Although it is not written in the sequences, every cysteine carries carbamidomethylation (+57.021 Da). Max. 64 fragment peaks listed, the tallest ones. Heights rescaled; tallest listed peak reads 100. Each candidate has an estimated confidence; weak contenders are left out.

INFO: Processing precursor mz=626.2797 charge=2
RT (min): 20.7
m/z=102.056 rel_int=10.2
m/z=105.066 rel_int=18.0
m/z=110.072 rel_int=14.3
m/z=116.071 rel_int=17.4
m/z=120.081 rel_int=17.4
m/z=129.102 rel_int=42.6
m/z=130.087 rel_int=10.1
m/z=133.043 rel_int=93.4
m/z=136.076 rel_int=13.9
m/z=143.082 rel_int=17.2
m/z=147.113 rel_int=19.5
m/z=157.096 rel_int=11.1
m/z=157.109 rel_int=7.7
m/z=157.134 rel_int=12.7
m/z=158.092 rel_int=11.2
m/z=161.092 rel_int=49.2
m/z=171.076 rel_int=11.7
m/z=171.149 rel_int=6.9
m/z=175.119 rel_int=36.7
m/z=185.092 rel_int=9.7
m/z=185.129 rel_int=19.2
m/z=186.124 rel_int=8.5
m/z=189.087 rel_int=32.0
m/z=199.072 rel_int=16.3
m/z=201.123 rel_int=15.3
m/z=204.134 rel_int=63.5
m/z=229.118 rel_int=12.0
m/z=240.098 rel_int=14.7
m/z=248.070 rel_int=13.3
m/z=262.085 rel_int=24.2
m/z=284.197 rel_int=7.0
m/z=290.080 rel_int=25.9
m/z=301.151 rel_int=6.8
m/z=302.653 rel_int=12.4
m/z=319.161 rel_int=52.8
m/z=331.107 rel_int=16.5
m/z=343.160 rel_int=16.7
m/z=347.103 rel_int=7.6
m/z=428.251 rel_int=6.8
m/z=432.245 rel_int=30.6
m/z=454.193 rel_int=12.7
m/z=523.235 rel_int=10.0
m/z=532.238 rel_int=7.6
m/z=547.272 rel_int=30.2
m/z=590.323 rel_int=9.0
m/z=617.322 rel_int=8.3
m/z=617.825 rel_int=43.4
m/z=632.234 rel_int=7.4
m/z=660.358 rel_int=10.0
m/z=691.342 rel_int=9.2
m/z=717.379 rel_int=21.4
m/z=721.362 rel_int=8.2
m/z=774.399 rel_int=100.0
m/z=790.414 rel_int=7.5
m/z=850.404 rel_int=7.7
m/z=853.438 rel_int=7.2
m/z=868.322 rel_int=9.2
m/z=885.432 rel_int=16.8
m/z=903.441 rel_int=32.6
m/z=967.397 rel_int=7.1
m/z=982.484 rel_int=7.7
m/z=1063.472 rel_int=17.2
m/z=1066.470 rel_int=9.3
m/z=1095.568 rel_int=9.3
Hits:
  TSCEGGLDIDGK | very high, 99%
Mods: only the fixed ones | Calculated mass: 1250.5449 Da | Bonds covered: 10 of 11 | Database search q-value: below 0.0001 | Source protein: Transformer 2 protein beta (EmuJ_000925900, A0A068YE57) | Position in protein: 196-207 | Taxon: Echinococcus multilocularis | Observed mass: 1250.545 Da
Fragment ions: [(102.056, "immonium E"), (129.102, "y1-H2O"), (130.087, "y1-NH3"), (133.043, "immonium C(cam)"), (147.113, "y1"), (161.092, "a2"), (171.076, "b2-H2O"), (186.124, "y2-H2O"), (189.087, "b2"), (201.123, "int. LD-CO"), (204.134, "y2"), (229.118, "int. LD"), (248.070, "int. SC"), (262.085, "int. CE-CO"), (290.080, "int. CE"), (301.151, "y3-H2O"), (319.161, "y3"), (331.107, "b3-H2O"), (343.160, "int. GGLD"), (347.103, "int. CEG"), (432.245, "y4"), (523.235, "y10-H2O^2+"), (532.238, "y10^2+"), (547.272, "y5"), (660.358, "y6"), (717.379, "y7"), (774.399, "y8"), (885.432, "y9-H2O"), (903.441, "y9"), (1063.472, "y10")]
Probably co-isolated: RIEYEVVSTR (2+), giving y1 175.119, b5 691.342, b6 790.414, y7 853.438, y8 982.484, y9 1095.568

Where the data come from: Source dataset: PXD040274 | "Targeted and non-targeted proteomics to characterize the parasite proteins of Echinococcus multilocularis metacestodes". The sample derives from Echinococcus multilocularis. The sample: material: metacestode vesicle tissue; method: nanoLC C18, Q Exactive, data-dependent label-free. The protease used was trypsin. Spectra were acquired by HCD fragmentation.